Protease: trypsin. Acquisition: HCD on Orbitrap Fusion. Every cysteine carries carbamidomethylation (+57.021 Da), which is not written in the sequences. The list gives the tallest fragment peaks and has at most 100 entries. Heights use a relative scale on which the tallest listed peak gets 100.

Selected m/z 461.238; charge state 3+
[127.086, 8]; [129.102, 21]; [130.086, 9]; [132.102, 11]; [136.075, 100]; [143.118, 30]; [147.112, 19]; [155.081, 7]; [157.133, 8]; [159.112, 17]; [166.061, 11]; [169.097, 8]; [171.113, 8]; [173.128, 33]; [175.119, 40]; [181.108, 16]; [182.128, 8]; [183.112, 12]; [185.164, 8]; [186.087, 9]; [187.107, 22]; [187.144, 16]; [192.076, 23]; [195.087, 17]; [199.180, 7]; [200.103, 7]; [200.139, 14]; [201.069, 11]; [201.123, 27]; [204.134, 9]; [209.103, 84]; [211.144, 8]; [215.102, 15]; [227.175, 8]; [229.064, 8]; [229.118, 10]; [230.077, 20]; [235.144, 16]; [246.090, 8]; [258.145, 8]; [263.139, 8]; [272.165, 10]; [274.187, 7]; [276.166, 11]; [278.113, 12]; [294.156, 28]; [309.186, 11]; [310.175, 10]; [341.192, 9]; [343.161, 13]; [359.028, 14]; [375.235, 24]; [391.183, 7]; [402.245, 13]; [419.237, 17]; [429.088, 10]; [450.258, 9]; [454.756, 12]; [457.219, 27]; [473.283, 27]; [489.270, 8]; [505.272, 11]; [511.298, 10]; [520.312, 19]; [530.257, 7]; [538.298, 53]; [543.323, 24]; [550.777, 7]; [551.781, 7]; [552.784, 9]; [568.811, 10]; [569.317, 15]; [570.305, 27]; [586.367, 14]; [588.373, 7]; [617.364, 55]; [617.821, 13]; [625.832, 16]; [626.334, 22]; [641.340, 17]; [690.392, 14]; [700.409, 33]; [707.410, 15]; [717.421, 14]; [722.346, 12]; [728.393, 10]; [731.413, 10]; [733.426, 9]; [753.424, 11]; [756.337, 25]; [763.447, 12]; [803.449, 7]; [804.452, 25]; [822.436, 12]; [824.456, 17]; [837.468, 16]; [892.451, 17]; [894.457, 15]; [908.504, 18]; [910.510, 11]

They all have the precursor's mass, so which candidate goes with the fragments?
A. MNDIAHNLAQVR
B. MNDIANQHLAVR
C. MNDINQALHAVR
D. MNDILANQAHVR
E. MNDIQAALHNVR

Answer A: MNDIAHNLAQVR.

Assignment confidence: secure
Fragment ions:
ion	m/z
y_1	175.119
b_2-NH3	229.064
b_2	246.090
y_2	274.187
y_3	402.245
y_7²⁺	419.237
y_8²⁺	454.756
y_4	473.283
y_9²⁺	511.298
y_10²⁺	568.811
y_10²⁺ M+1	569.317
y_5	586.367
y_11²⁺	625.832
y_11²⁺ M+1	626.334
y_6	700.409
y_7	837.468
y_8	908.504